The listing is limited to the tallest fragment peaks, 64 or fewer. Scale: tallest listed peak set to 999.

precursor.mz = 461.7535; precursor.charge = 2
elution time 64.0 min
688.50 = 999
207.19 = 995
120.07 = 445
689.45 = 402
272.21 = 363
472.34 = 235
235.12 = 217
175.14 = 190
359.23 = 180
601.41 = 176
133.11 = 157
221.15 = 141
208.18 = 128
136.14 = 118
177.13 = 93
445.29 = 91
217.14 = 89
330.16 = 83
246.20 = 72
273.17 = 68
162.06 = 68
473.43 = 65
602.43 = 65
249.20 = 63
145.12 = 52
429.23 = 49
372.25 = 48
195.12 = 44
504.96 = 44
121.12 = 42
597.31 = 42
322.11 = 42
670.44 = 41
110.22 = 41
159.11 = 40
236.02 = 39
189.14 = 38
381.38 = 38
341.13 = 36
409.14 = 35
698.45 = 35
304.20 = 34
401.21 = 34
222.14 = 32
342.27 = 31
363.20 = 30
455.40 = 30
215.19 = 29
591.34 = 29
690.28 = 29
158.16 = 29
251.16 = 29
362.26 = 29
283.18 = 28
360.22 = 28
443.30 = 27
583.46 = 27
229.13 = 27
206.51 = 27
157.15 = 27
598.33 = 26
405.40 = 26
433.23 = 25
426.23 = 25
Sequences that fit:
- SFSELLAR [99%]
Modified residues: none
Calculated mass: 921.4920 Da
Intensity explained: 64%
Backbone bonds with an ion: 6 of 7
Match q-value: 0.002
Order taken from the database: S1-F2
Marked peaks:
ion	m/z
y1	175.14
y2	246.20
y3	359.23
y4	472.34
y5	601.41
y6	688.50
b2	235.12
b3	322.11
y1-18	157.15
y1-17	158.16
y2-17	229.13
y5-18	583.46
y6-18	670.44
b2-18	217.14
b3-18	304.20
b4-18	433.23
a2	207.19
F immonium	120.07
y3 M+1	360.22
y4 M+1	473.43
y5 M+1	602.43
y6 M+1	689.45

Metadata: The peptides come from proteins digested with trypsin. Which instrument and fragmentation? Orbitrap Fusion and HCD. Fragments were measured at unit resolution, so match them within 0.5 m/z.